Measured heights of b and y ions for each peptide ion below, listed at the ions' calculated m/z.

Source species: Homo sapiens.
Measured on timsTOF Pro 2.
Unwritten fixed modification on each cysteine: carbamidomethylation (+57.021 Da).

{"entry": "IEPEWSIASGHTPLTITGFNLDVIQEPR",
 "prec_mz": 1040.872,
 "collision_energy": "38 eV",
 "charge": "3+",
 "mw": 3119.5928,
 "ions": [[272.17, 62, "y2"], [401.21, 26, "y3"], [529.27, 53, "y4"], [542.29, 15, "y9++"], [644.34, 69, "y11++"], [655.31, 79, "b5"], [694.86, 70, "y12++"], [741.43, 41, "y6"], [751.40, 12, "y13++"], [810.41, 52, "b15++"], [856.45, 12, "y7"], [866.95, 28, "b16++"], [907.00, 26, "y16++"], [917.47, 12, "b17++"], [945.98, 83, "b18++"], [969.54, 12, "y8"], [1083.58, 56, "y9"], [1133.59, 60, "y21++"], [1230.65, 28, "y10"], [1233.65, 62, "y23++"], [1240.13, 100, "b23++"], [1287.67, 68, "y11"], [1360.70, 54, "b25++"], [1388.72, 62, "y12"], [1391.21, 15, "y25++"], [1425.22, 15, "b26++"], [1473.75, 12, "b27++"]]}

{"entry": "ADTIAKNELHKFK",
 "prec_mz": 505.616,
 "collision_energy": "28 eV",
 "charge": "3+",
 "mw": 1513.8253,
 "ions": [[288.12, 27, "b3"], [294.18, 64, "y2"], [336.71, 43, "y5++"], [401.20, 53, "b4"], [422.28, 53, "y3"], [522.30, 76, "y8++"], [557.82, 100, "y9++"], [559.34, 30, "y4"], [600.34, 12, "b6"], [611.33, 46, "b11++"], [664.89, 71, "y11++"], [722.40, 28, "y12++"], [801.46, 11, "y6"], [915.50, 13, "y7"], [1043.60, 38, "y8"], [1114.64, 25, "y9"]]}

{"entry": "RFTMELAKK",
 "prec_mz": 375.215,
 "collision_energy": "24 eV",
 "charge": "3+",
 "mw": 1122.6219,
 "ions": [[275.21, 18, "y2"], [304.18, 15, "b2"], [346.24, 88, "y3"], [360.21, 53, "y6++"], [405.22, 74, "b3"], [459.33, 53, "y4"], [536.26, 65, "b4"], [588.37, 97, "y5"], [665.31, 100, "b5"]]}

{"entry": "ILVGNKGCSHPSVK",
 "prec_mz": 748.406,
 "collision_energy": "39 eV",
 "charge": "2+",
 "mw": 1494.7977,
 "ions": [[333.21, 62, "y3"], [430.27, 62, "y4"], [497.31, 100, "b5"], [567.32, 18, "y5"], [654.36, 16, "y6"], [682.42, 21, "b7"], [871.41, 46, "y8"], [929.49, 38, "b9"], [1066.55, 77, "b10"], [1170.57, 46, "y11"], [1269.64, 20, "y12"]]}

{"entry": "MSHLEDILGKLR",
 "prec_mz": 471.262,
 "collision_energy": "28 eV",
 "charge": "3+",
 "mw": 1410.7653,
 "ions": [[288.20, 24, "y2"], [293.71, 9, "y5++"], [356.14, 3, "b3"], [357.15, 36, "b6++"], [416.30, 8, "y3"], [469.22, 22, "b4"], [470.23, 13, "b8++"], [472.28, 18, "y8++"], [473.32, 100, "y4"], [586.40, 51, "y5"], [597.35, 7, "y10++"], [598.27, 22, "b5"], [619.33, 7, "b11++"], [640.87, 29, "y11++"], [699.49, 17, "y6"], [713.29, 33, "b6"], [814.51, 14, "y7"], [826.38, 10, "b7"], [943.56, 14, "y8"], [1056.64, 10, "y9"]]}

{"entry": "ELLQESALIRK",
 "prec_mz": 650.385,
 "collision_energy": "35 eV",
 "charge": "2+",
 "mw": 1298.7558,
 "ions": [[243.13, 92, "b2"], [303.21, 32, "y2"], [356.22, 41, "b3"], [416.30, 38, "y3"], [484.28, 10, "b4"], [529.38, 13, "y4"], [600.42, 22, "y5"], [613.32, 14, "b5"], [687.45, 100, "y6"], [816.49, 20, "y7"], [944.55, 57, "y8"], [1057.64, 60, "y9"], [1170.72, 46, "y10"]]}

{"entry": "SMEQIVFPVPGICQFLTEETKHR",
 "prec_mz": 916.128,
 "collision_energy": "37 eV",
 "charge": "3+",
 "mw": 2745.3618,
 "ions": [[219.08, 11, "b2"], [312.18, 29, "y2"], [348.12, 50, "b3"], [476.18, 70, "b4"], [589.27, 63, "b5"], [688.33, 88, "b6"], [809.90, 100, "y13++"], [835.40, 68, "b7"], [858.43, 61, "y14++"], [956.49, 78, "y16++"], [1030.03, 54, "y17++"], [1079.56, 62, "y18++"], [1136.10, 32, "y19++"]]}

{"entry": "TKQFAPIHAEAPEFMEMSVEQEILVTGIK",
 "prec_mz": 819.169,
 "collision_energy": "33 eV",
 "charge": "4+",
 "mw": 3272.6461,
 "ions": [[418.27, 100, "y4"], [517.33, 70, "y5"], [630.42, 32, "y6"], [723.90, 13, "y13++"], [743.50, 28, "y7"], [784.40, 72, "b14++"], [849.92, 68, "b15++"], [914.44, 33, "b16++"], [979.96, 14, "b17++"], [1000.60, 59, "y9"], [1023.48, 17, "b18++"], [1129.65, 70, "y10"], [1137.53, 43, "b20++"], [1315.75, 51, "y12"], [1322.62, 13, "b23++"]]}

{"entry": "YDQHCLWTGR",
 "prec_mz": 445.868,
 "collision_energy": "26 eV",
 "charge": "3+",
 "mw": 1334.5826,
 "ions": [[333.19, 31, "y3"], [465.22, 29, "y7++"], [519.27, 100, "y4"], [544.22, 15, "b4"], [586.77, 63, "y9++"], [632.35, 81, "y5"], [704.25, 14, "b5"], [792.38, 31, "y6"], [929.44, 32, "y7"]]}

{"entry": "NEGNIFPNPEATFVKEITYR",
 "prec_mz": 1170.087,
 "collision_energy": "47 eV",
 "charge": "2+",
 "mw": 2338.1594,
 "ions": [[528.24, 32, "b5"], [552.31, 15, "y4"], [675.31, 71, "b6"], [681.36, 53, "y5"], [886.41, 31, "b8"], [1055.59, 100, "y8"], [1453.77, 16, "y12"], [1664.86, 19, "y14"]]}

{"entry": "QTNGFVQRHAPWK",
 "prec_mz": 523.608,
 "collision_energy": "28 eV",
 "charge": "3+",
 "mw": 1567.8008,
 "ions": [[511.29, 62, "y8++"], [548.25, 93, "b5"], [584.82, 100, "y9++"], [638.34, 72, "y5"], [647.31, 49, "b6"], [670.35, 48, "y11++"], [720.88, 79, "y12++"], [1021.57, 78, "y8"], [1168.64, 30, "y9"]]}

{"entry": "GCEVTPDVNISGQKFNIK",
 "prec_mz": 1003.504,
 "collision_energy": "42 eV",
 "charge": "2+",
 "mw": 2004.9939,
 "ions": [[260.20, 47, "y2"], [446.17, 100, "b4"], [547.22, 86, "b5"], [759.30, 42, "b7"], [921.52, 39, "y8"], [1148.64, 42, "y10"], [1357.61, 42, "b13"], [1459.79, 44, "y13"], [1659.91, 21, "y15"]]}

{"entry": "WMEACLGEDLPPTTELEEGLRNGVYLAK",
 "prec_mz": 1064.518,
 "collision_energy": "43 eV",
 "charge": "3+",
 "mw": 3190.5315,
 "ions": [[331.23, 100, "y3"], [447.17, 38, "b3"], [610.34, 35, "y11++"], [791.32, 51, "b6"], [994.03, 81, "y18++"], [1108.08, 57, "y20++"], [1172.61, 38, "y21++"], [1201.12, 16, "y22++"], [1205.50, 59, "b10"], [1257.66, 54, "y23++"], [1373.19, 37, "y25++"]]}